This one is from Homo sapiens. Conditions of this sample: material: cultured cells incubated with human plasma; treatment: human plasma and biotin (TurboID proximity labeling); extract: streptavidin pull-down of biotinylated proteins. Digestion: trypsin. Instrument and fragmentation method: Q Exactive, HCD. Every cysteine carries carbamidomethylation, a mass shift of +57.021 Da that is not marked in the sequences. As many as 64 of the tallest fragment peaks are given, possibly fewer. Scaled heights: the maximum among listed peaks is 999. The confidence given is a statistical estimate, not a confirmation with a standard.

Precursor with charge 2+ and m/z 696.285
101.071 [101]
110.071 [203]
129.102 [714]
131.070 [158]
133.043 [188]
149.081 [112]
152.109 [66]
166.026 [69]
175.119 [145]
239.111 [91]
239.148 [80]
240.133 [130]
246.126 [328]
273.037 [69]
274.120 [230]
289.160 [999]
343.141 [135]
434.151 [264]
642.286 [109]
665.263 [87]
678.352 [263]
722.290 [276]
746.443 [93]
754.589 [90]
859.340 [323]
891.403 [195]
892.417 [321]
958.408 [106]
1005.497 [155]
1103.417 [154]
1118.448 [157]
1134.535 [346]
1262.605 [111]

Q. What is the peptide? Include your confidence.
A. CLCVHGTCN[+0.9840]NR (prob. 0.98)

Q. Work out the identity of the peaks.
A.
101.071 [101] n/a
110.071 [203] Imm-H
129.102 [714] n/a
131.070 [158] n/a
133.043 [188] a1
149.081 [112] n/a
152.109 [66] n/a
166.026 [69] n/a
175.119 [145] y1
239.111 [91] n/a
239.148 [80] n/a
240.133 [130] n/a
246.126 [328] a2
273.037 [69] n/a
274.120 [230] b2
289.160 [999] y2
343.141 [135] n/a
434.151 [264] b3
642.286 [109] n/a
665.263 [87] y5
678.352 [263] n/a
722.290 [276] y6
746.443 [93] n/a
754.589 [90] n/a
859.340 [323] y7
891.403 [195] n/a
892.417 [321] n/a
958.408 [106] y8
1005.497 [155] n/a
1103.417 [154] b9
1118.448 [157] y9
1134.535 [346] n/a
1262.605 [111] n/a